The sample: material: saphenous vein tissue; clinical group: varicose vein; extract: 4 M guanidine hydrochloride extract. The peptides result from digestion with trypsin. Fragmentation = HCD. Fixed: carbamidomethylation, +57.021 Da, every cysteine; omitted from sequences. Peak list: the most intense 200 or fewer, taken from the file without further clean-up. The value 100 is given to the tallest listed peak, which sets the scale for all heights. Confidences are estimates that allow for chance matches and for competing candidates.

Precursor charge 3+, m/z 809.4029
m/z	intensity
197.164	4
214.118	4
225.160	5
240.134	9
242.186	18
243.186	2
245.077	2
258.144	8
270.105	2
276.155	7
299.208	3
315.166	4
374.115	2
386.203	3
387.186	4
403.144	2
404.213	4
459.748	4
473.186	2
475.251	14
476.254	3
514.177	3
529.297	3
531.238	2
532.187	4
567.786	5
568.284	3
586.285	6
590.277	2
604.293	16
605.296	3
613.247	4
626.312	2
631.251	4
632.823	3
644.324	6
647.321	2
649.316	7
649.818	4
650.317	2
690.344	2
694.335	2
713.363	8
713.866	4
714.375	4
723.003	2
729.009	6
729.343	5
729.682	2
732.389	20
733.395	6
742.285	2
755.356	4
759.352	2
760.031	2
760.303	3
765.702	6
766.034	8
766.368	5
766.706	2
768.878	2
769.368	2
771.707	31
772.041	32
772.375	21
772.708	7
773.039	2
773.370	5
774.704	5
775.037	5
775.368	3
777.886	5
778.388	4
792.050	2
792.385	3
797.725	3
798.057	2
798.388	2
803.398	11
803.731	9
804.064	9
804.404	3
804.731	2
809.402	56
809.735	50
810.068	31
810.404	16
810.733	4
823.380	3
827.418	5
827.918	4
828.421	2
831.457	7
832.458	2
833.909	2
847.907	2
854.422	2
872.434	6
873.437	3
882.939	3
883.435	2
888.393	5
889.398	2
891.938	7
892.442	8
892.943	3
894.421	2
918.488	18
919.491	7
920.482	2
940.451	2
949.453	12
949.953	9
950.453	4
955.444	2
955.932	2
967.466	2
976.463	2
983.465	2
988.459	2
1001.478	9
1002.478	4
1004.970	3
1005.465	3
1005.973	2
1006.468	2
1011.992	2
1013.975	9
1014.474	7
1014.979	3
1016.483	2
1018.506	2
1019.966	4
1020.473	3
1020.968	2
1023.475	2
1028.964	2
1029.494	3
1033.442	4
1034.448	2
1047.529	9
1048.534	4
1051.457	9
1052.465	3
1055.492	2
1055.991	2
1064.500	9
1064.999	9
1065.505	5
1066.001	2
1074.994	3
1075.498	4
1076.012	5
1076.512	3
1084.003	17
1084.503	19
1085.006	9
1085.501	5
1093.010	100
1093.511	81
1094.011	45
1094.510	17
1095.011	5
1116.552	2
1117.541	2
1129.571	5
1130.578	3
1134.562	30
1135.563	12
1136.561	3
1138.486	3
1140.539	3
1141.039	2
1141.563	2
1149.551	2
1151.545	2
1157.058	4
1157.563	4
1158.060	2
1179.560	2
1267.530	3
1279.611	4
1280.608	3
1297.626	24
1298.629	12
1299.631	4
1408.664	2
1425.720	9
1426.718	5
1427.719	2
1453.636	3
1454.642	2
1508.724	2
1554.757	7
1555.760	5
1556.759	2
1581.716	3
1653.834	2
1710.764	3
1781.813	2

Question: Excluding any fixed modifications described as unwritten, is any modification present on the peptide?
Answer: No modification to report.

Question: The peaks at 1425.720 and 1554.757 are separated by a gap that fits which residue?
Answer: The gap is 129.037, which matches glutamate (E), residue mass 129.043.

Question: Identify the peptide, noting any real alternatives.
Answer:
1) LKGTEDEVEKYSESVKEAQEK, 0.99

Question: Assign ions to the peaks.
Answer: 276.155 y2; 404.213 y3; 475.251 y4; 604.293 y5; 732.389 y6; 831.457 y7; 918.488 y8; 459.748 y8 2+; 1047.529 y9; 1134.562 y10; 567.786 y10 2+; 1297.626 y11; 649.316 y11 2+; 1425.720 y12; 713.363 y12 2+; 1554.757 y13; 777.886 y13 2+; 1653.834 y14; 827.418 y14 2+; 891.938 y15 2+; 949.453 y16 2+; 1013.975 y17 2+; 1064.500 y18 2+; 1093.010 y19 2+; 729.009 y19 3+; 1157.058 y20 2+; 771.707 y20 3+; 242.186 b2; 299.208 b3; 529.297 b5; 644.324 b6; 387.186 b7 2+; 872.434 b8; 1001.478 b9; 1129.571 b10; 690.344 b12 2+; 847.907 b15 2+; 1011.992 b18 2+; 1140.539 b20 2+; 258.144 y2-H2O; 386.203 y3-H2O; 586.285 y5-H2O; 1116.552 y10-H2O; 1117.541 y10-NH3; 1279.611 y11-H2O; 768.878 y13-H2O 2+; 769.368 y13-NH3 2+; 882.939 y15-H2O 2+; 940.451 y16-H2O 2+; 1004.970 y17-H2O 2+; 1055.492 y18-H2O 2+; 1084.003 y19-H2O 2+; 225.160 b2-NH3; 626.312 b6-H2O; 755.356 b7-H2O; 854.422 b8-H2O; 983.465 b9-H2O; 967.466 b17-H2O 2+; 803.398 precursor-H2O 3+; 809.402 precursor 3+; 245.077 internal ED; 403.144 internal GTED; 473.186 internal EDEV; 243.186 b2 M+1; 476.254 y4 M+1; 568.284 y10 2+ M+1; 605.296 y5 M+1; 649.818 y11 2+ M+1; 650.317 y11 2+ M+2; 713.866 y12 2+ M+1; 729.343 y19 3+ M+1; 729.682 y19 3+ M+2; 733.395 y6 M+1; 772.041 y20 3+ M+1; 772.375 y20 3+ M+2; 772.708 y20 3+ M+3; 778.388 y13 2+ M+1; 803.731 precursor-H2O 3+ M+1; 804.064 precursor-H2O 3+ M+2; 804.404 precursor-H2O 3+ M+3; 809.735 precursor 3+ M+1; 810.068 precursor 3+ M+2; 810.404 precursor 3+ M+3; 827.918 y14 2+ M+1; 828.421 y14 2+ M+2; 832.458 y7 M+1; 873.437 b8 M+1; 883.435 y15-H2O 2+ M+1; 892.442 y15 2+ M+1; 892.943 y15 2+ M+2; 919.491 y8 M+1; 949.953 y16 2+ M+1; 950.453 y16 2+ M+2; 1002.478 b9 M+1; 1005.465 y17-H2O 2+ M+1; 1005.973 y17-H2O 2+ M+2; 1006.468 y17-H2O 2+ M+3; 1014.474 y17 2+ M+1; 1014.979 y17 2+ M+2; 1048.534 y9 M+1; 1055.991 y18-H2O 2+ M+1; 1064.999 y18 2+ M+1; 1065.505 y18 2+ M+2; 1066.001 y18 2+ M+3; 1084.503 y19-H2O 2+ M+1; 1085.006 y19-H2O 2+ M+2; 1085.501 y19-H2O 2+ M+3; 1093.511 y19 2+ M+1; 1094.011 y19 2+ M+2; 1094.510 y19 2+ M+3; 1130.578 b10 M+1; 1135.563 y10 M+1; 1136.561 y10 M+2; 1141.039 b20 2+ M+1; 1157.563 y20 2+ M+1; 1158.060 y20 2+ M+2; 1280.608 y11-H2O M+1; 1298.629 y11 M+1; 1299.631 y11 M+2; 1426.718 y12 M+1; 1427.719 y12 M+2; 1555.760 y13 M+1; 1556.759 y13 M+2